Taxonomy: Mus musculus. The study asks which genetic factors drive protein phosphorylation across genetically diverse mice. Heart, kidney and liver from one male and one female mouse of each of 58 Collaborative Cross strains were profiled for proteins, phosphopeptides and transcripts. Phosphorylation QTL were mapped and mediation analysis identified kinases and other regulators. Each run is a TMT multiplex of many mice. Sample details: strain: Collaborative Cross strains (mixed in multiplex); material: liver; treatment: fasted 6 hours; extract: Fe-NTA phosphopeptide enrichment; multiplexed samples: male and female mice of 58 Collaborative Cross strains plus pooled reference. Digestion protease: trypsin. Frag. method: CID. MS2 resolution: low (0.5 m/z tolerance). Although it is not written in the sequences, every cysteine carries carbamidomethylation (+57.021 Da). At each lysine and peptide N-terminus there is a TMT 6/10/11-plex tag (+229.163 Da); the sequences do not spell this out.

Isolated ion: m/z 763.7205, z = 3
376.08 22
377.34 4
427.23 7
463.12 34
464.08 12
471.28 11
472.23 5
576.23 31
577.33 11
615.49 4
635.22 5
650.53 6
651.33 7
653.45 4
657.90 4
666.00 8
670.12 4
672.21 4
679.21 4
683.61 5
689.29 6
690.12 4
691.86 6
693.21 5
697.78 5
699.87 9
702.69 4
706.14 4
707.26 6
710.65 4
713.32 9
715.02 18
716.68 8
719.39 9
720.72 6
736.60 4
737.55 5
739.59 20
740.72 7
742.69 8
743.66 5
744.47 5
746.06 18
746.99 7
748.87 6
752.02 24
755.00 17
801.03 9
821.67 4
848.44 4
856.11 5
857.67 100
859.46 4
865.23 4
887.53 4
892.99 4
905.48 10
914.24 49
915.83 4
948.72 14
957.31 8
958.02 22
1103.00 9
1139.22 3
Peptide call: LQPS(+79.97)STSESMDQLLSK 0.25; alternatively LQPSSTSES(+79.97)MDQLLSK 0.20; alternatively LQPSSTS(+79.97)ESMDQLLSK 0.20; alternatively LQPSS(+79.97)TSESMDQLLSK 0.15; alternatively anything else 0.20
The doubt is over which residue is modified.
Interpreted peaks under the best match:
376.08  y(1)
463.12  y(2)
464.08  y(2) isotope
471.28  b(2)
472.23  b(2) isotope
576.23  y(3)
577.33  y(3) isotope
679.21  b(10)²⁺
689.29  y(4)
752.02  b(12)-H3PO4²⁺
801.03  b(12)²⁺
857.67  b(13)²⁺
914.24  b(14)²⁺
957.31  b(15)²⁺